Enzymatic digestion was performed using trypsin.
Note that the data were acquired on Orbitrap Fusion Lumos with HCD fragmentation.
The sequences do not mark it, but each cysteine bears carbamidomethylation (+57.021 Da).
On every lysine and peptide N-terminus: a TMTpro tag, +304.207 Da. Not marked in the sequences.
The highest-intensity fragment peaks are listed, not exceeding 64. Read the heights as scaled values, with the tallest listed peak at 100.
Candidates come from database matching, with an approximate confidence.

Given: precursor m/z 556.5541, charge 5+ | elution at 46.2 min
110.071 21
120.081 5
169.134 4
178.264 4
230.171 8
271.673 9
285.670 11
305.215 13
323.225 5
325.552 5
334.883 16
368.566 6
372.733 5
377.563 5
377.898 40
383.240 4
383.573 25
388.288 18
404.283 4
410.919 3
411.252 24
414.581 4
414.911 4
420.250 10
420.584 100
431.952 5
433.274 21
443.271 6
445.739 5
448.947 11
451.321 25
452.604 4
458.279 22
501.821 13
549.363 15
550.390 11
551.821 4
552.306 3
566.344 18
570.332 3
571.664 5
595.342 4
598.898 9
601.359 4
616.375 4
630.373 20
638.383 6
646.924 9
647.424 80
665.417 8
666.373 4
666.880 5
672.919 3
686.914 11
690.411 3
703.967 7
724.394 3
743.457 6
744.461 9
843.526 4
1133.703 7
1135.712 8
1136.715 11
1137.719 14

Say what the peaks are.
110.07,imm H
285.67,b(2) 2+
305.22,whole tag
334.88,b(3) 3+
377.90,b(4) 3+
420.58,b(5) 3+
431.95,y(6) 3+
433.27,b(1)
451.32,y(1)
458.28,b(6) 3+
501.82,b(3) 2+
549.36,y(4) 2+
550.39,y(2)
566.34,b(4) 2+
570.33,b(2)
598.90,y(5) 2+
630.37,b(5) 2+
647.42,y(6) 2+
665.42,y(3)
686.91,b(6) 2+
690.41,internal-KEQ
703.97,y(7) 2+
743.46,b(7) 2+
744.46,internal-PVKD
843.53,internal-PVKDV

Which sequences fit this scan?
QHKEQLLPVKDVK
Confidence: high
Also possible: none close